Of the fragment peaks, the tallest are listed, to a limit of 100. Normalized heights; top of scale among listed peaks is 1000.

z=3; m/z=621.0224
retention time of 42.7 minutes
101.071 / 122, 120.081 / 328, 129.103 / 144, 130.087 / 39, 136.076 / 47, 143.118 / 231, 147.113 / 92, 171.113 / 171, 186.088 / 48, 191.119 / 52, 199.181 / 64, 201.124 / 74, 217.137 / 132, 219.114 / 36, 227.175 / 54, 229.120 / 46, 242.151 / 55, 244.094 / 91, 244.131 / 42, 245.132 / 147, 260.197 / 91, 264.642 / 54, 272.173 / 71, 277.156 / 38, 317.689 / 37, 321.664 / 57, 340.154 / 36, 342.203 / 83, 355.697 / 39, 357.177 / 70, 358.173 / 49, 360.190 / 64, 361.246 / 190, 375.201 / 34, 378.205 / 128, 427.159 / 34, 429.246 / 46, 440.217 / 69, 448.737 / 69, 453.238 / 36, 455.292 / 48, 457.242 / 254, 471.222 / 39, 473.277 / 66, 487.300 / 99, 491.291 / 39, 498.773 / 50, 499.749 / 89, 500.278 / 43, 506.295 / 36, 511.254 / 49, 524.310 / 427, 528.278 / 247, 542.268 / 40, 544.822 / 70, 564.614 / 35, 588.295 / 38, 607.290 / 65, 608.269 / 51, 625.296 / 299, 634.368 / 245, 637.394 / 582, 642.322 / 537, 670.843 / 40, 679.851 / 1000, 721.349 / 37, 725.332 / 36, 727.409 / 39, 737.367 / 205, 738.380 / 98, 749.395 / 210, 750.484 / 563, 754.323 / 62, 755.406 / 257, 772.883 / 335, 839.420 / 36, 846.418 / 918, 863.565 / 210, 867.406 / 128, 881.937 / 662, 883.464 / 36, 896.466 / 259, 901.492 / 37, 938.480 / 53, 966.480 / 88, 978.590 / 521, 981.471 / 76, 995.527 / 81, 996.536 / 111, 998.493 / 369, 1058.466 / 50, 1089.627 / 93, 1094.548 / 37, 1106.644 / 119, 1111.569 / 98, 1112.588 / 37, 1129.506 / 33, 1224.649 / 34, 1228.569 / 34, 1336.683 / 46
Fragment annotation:
- immonium Q, 101.071
- y(1)-H2O, 129.103
- y(1)-NH3, 130.087
- immonium Y, 136.076
- internal VA-CO, 143.118
- y(1), 147.113
- internal VA, 171.113
- internal AN, 186.088
- internal LL-CO, 199.181
- internal DL-CO, 201.124
- internal LL, 227.175
- internal DL, 229.120
- internal LQ, 242.151
- internal QD, 244.094
- b(2), 244.131
- y(2), 260.197
- b(5)++, 264.642
- internal IY, 277.156
- b(6)++, 321.664
- internal DLL, 342.203
- internal LQD, 357.177
- b(3), 358.173
- y(3), 361.246
- b(7)++, 378.205
- a(4), 429.246
- b(4)-NH3, 440.217
- b(4), 457.242
- internal NLQD, 471.222
- internal LIYT, 491.291
- b(9)++, 499.749
- y(4)-H2O, 506.295
- b(5)-NH3, 511.254
- y(4), 524.310
- b(5), 528.278
- y(9)-H2O++, 544.822
- b(6)-NH3, 625.296
- y(5), 637.394
- b(6), 642.322
- a(7), 727.409
- b(7)-NH3, 738.380
- y(6), 750.484
- b(7), 755.406
- y(7), 863.565
- b(8), 883.464
- y(8), 978.590
- b(9)-NH3, 981.471
- b(9), 998.493
- y(9)-NH3, 1089.627
- b(10)-NH3, 1094.548
- y(9), 1106.644
- b(10), 1111.569
- b(11), 1224.649
Candidates, best first:
#1 KDNVANLQDLLIYTLK - 99%
Mods: none | Chemical formula: C84H141N21O26 | Precursor error: +5.2 ppm | Share of listed intensity explained: 54% | Bonds covered: 14 of 15 | Source protein: Hydroxylamine reductase (hcp, Q6LZA9) | Residues: 30-45 | Protein's organism: Methanococcus maripaludis

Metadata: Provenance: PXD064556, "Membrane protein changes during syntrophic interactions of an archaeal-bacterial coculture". The study covers Nitratidesulfovibrio vulgaris str. Hildenborough and Methanococcus maripaludis S2. Sample details: treatment: monoculture; material: whole cells; medium: CCMA medium, anaerobic, 37 °C; time: stationary phase. Enzyme used for proteolysis: trypsin. MS/MS on Orbitrap Exploris 480, fragmentation by HCD.